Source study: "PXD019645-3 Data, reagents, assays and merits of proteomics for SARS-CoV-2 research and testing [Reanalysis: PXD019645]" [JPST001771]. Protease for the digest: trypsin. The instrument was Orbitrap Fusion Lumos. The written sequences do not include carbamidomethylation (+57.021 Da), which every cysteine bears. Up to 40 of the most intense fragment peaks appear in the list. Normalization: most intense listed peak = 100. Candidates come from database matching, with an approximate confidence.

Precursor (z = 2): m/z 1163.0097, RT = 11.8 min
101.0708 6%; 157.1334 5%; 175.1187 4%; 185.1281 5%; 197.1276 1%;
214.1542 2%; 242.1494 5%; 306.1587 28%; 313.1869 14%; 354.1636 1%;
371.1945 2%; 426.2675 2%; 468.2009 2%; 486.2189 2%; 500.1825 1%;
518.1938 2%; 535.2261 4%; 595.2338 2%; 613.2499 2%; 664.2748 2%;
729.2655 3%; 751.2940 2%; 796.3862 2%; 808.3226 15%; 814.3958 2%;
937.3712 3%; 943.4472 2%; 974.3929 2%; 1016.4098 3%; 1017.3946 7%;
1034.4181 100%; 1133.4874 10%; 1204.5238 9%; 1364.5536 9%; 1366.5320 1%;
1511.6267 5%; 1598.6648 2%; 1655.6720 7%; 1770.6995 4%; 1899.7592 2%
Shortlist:
- ALQLEDGSFCAVPEGSENDMR, probability 99%
PTMs: only the fixed ones | Precursor error: -0.0 ppm | Share of listed intensity explained: 94% | Backbone bonds with an ion: 18 of 20 | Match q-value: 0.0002
Peak assignments: Q immonium (101.0708); a2 (157.1334); y1 (175.1187); b2 (185.1281); int. VP (197.1276); int. LQ-CO (214.1542); int. LQ (242.1494); y2 (306.1587); b3 (313.1869); int. QLE (371.1945); b4 (426.2675); int. QLED (486.2189); y4 (535.2261); y5 (664.2748); y6 (751.2940); b8-H2O (796.3862); y7 (808.3226); b8 (814.3958); y8 (937.3712); b9-H2O (943.4472); y9-H2O (1016.4098); y9-NH3 (1017.3946); y9 (1034.4181); y10 (1133.4874); y11 (1204.5238); y12 (1364.5536); y13 (1511.6267); y14 (1598.6648); y15 (1655.6720); y16 (1770.6995); y17 (1899.7592)